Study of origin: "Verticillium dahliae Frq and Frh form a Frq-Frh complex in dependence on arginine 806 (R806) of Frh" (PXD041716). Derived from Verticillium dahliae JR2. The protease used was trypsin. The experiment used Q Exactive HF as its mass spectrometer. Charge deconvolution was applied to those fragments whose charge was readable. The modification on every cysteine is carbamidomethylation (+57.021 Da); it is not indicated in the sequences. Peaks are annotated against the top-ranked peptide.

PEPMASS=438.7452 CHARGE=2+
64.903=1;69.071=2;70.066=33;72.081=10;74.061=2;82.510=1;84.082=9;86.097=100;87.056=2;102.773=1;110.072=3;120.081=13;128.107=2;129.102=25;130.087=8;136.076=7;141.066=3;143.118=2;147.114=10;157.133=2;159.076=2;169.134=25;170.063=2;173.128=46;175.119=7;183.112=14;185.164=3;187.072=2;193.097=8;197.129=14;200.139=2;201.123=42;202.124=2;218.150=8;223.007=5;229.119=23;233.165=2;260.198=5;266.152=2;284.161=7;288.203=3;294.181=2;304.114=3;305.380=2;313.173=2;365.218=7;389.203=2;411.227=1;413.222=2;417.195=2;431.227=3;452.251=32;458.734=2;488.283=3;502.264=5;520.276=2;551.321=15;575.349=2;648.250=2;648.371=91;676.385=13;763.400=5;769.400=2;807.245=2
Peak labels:
147.114 → y1+
218.150 → y2+
365.218 → y3+
452.251 → y4+
551.321 → y5+
648.371 → y6+
763.400 → y7+
229.119 → b2+
129.102 → y1-H2O+
130.087 → y1-NH3+
200.139 → y2-H2O+
201.123 → a2+
169.134 → int. PV-CO
197.129 → int. PV
266.152 → int. PVS-H2O
284.161 → int. PVS
431.227 → int. PVSF
502.264 → int. PVSFA
70.066 → imm P
72.081 → imm V
84.082 → imm K-NH3
86.097 → imm L/I
120.081 → imm F
202.124 → a2+ 13C
Candidate: IDPVSFAK
Chance of being right: 99%
Not ruled out: nothing close
Mods: none
Precursor mass error: +0.7 ppm
Order not fixed by the main ion series: none